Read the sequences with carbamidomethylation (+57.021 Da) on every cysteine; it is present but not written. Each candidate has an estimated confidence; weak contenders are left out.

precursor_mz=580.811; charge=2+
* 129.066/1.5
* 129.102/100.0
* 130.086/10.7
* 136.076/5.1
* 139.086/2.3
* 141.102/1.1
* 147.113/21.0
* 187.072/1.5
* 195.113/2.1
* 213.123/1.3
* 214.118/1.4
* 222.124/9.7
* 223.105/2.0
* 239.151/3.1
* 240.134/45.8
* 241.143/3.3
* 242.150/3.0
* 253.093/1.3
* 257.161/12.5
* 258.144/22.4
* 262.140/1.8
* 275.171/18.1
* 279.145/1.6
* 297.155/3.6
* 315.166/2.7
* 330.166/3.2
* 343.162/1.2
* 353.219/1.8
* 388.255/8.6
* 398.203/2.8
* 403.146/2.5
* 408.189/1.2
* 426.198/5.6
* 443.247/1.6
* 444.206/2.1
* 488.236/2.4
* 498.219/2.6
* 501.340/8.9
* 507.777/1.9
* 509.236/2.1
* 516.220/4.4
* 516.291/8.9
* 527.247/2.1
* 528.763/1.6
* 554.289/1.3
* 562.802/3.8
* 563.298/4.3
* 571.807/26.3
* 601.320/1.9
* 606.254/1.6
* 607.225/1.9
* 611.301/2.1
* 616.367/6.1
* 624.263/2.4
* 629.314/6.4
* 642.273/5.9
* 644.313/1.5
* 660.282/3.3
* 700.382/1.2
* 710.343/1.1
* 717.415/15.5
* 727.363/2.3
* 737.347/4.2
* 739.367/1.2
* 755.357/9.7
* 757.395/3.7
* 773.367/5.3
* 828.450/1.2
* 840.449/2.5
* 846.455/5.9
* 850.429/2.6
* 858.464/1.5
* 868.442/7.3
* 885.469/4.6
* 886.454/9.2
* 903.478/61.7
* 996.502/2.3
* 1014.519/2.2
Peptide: EKGETDLIQK, secure
Chemical formula: C49H85N13O19
Intensity explained: 81%
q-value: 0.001
Protein's organism: Homo sapiens
Observed mass: 1159.607 Da
Stretches of unproven order: none
Peaks accounted for: 147.113 y1+, 275.171 y2+, 388.255 y3+, 501.340 y4+, 616.367 y5+, 717.415 y6+, 846.455 y7+, 903.478 y8+, 516.291 y9++, 258.144 b2+, 315.166 b3+, 444.206 b4+, 660.282 b6+, 773.367 b7+, 886.454 b8+, 1014.519 b9+, 129.102 y1-H2O+, 130.086 y1-NH3+, 257.161 y2-H2O+, 700.382 y6-NH3+, 828.450 y7-H2O+, 885.469 y8-H2O+, 507.777 y9-NH3++, 240.134 b2-H2O+, 297.155 b3-H2O+, 426.198 b4-H2O+, 527.247 b5-H2O+, 642.273 b6-H2O+, 755.357 b7-H2O+, 868.442 b8-H2O+, 996.502 b9-H2O+, 571.807 precursor-H2O++, 187.072 internal GE, 242.150 internal IQ, 330.166 internal TDL, 403.146 internal GETD, 443.247 internal TDLI

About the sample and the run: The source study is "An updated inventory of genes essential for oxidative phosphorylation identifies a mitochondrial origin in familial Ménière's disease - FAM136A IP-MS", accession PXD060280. Taxonomy: Homo sapiens. Enzymatic digestion was performed using trypsin. The fragmentation method was HCD, and the measurements were made on Orbitrap Exploris 480.